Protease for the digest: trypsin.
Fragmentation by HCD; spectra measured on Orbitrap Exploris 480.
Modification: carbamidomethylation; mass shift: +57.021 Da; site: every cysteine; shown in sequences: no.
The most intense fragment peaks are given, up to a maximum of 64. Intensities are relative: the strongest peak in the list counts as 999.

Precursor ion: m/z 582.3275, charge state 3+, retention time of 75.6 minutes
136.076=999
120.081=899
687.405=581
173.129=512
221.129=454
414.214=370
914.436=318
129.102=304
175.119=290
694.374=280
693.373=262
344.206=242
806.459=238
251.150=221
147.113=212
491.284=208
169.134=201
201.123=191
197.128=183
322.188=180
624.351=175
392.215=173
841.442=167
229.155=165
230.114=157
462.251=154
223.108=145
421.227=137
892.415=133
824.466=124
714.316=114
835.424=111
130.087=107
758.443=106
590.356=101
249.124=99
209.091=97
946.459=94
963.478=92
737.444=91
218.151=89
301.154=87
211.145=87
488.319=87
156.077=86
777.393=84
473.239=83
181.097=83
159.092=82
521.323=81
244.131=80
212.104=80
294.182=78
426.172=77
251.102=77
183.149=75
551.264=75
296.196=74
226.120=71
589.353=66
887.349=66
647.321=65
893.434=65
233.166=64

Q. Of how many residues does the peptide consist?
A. 16 amino acid residues.

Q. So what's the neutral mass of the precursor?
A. It comes to 1743.961 Da, via (m/z − 1.00728) × 3.

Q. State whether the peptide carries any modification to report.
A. None.

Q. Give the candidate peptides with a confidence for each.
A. IHYPLISYAPVVSASK
Assignment confidence: 0.99
Not ruled out: none

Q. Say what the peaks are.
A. 147.113: y1; 392.215: y4; 491.284: y5; 590.356: y6; 687.405: y7; 344.206: y7^2; 758.443: y8; 251.150: b2; 414.214: b3; 624.351: b5; 824.466: b7; 129.102: y1-18; 130.087: y1-17; 806.459: b7-18; 296.196: PVV internal; 136.076: Imm-Y

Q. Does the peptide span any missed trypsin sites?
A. Missed cleavages: none.

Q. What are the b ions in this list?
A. b2, b3, b5 and b7.